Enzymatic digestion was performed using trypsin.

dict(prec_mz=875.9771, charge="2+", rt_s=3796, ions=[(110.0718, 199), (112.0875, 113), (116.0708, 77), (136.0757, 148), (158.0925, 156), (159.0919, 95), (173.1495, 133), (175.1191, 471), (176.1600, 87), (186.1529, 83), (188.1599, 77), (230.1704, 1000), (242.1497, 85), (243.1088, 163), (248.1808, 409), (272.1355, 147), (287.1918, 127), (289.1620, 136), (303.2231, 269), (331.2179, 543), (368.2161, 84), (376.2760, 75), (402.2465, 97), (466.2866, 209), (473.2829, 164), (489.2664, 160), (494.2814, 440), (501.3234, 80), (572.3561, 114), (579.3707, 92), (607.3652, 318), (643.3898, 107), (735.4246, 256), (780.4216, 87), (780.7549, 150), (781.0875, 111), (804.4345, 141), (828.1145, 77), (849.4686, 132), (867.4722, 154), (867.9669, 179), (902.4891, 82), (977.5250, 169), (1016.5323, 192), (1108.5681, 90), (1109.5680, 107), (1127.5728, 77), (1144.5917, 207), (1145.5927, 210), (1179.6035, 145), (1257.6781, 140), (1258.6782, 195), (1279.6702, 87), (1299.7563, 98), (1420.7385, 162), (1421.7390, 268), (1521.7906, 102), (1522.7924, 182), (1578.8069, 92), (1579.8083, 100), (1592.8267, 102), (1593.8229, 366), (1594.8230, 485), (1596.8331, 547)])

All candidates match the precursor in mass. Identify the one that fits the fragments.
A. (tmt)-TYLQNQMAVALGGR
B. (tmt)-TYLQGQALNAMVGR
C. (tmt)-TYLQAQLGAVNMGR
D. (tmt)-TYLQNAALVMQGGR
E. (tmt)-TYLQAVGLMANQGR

A: (tmt)-TYLQNQMAVALGGR.

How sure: confident
Interpreted peaks: 175.1191 [y1 +R]; 289.1620 [y3 +GG]; 402.2465 [y4 +L]; 473.2829 [y5 +A]; 572.3561 [y6 +V]; 643.3898 [y7 +A]; 902.4891 [y9 +QM]; 1016.5323 [y10 +N]; 1144.5917 [y11 +Q]; 1257.6781 [y12 +L]; 1420.7385 [y13 +Y]; 331.2179 [b1 +(tmt)-T]; 494.2814 [b2 +Y]; 607.3652 [b3 +L]; 735.4246 [b4 +Q]; 849.4686 [b5 +N]; 977.5250 [b6 +Q]; 1108.5681 [b7 +M]; 1179.6035 [b8 +A]; 158.0925 [y1-NH3]; 272.1355 [y3-NH3]; 1127.5728 [y11-NH3]; 303.2231 [a1]; 466.2866 [a2]; 579.3707 [a3]; 867.4722 [prec-NH3²⁺]; 242.1497 [int. LQ]; 243.1088 [int. QN]; 112.0875 [Imm-R-NH3]; 136.0757 [Imm-Y]; 230.1704 [whole tag]; 867.9669 [prec-NH3²⁺ iso1]; 1109.5680 [b7 iso1]; 1145.5927 [y11 iso1]; 1258.6782 [y12 iso1]; 1421.7390 [y13 iso1]